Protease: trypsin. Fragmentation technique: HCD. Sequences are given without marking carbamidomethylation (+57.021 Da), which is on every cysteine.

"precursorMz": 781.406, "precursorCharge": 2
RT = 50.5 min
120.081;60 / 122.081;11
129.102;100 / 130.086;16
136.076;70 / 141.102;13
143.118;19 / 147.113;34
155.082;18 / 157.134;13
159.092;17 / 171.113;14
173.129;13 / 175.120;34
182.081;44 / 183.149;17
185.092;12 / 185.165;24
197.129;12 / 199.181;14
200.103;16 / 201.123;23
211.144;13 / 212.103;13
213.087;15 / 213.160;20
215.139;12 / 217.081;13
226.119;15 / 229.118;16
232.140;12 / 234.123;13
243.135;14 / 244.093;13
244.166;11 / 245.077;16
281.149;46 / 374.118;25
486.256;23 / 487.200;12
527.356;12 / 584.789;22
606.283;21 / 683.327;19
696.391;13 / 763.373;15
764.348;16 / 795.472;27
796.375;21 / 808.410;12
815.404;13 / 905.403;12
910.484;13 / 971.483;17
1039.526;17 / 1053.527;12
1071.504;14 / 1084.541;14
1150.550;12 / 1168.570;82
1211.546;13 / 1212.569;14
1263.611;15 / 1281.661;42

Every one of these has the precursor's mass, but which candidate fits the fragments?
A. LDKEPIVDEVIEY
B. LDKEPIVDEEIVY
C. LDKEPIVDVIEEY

Choice B, LDKEPIVDEEIVY. Per candidate, the matched b and y ions number 7 for A, 11 for B and 6 for C.

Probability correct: 0.99
Matched peaks: y1 (182.081); y2 (281.149); b2 (229.118); b4 (486.256); b6 (696.391); b7 (795.472); b8 (910.484); b9 (1039.526); b10 (1168.570); b10^2 (584.789); b11 (1281.661); b10-H2O (1150.550); a2 (201.123); int(DEE) (374.118); int(DEEI) (487.200); int(PIVDEE) (683.327); imm(Y) (136.076)